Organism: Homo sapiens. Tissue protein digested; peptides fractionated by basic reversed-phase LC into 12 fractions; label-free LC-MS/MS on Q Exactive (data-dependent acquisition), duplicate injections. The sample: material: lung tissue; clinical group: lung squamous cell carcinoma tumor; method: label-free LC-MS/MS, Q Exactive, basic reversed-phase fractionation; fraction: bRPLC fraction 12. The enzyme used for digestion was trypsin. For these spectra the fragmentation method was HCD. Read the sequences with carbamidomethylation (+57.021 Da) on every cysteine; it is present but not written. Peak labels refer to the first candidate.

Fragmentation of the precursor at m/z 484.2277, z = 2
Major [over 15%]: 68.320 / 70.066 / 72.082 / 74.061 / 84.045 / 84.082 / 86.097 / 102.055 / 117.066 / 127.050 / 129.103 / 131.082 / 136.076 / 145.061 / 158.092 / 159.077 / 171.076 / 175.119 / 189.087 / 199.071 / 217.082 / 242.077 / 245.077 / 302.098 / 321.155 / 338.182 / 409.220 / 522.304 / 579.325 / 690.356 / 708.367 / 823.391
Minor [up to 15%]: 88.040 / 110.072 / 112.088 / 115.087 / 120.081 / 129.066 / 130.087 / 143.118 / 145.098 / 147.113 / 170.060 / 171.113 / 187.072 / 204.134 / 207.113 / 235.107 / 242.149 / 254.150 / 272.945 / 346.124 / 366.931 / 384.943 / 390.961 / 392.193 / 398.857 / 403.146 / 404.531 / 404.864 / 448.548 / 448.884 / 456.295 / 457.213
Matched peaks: y5+ = 579.325 | imm(T) = 74.061 | y3+ = 409.220 | y1+ = 175.119 | imm(L/I) = 86.097 | DE-CO internal = 217.082 | b2-H2O+ = 242.077 | y6+ = 708.367 | b1+ = 145.061 | y7+ = 823.391 | imm(E) = 102.055 | y2+ = 338.182 | DE internal = 245.077 | y4+ = 522.304 | DEG internal = 302.098 | imm(Y) = 136.076 | y2-NH3+ = 321.155 | a1+ = 117.066 | imm(E-H2O) = 84.045 | y1-NH3+ = 158.092 | y6-H2O+ = 690.356 | EG-CO internal = 159.077 | AY-CO internal = 207.113 | y3-NH3+ = 392.193 | imm(R-NH3) = 112.088 | imm(D) = 88.040 | GI-CO internal = 143.118 | EG internal = 187.072 | GIA internal = 242.149 | AY internal = 235.107 | GI internal = 171.113
Peptide: (carb)-TDEGIAYR - secure, 99%
Modifications: carbamylation on the N-terminus | Monoisotopic mass: 966.4407 Da | Error: +0.2 ppm | Matched intensity: 65% | Precursor neutral mass: 966.441 Da | Residues whose order the peaks leave open: none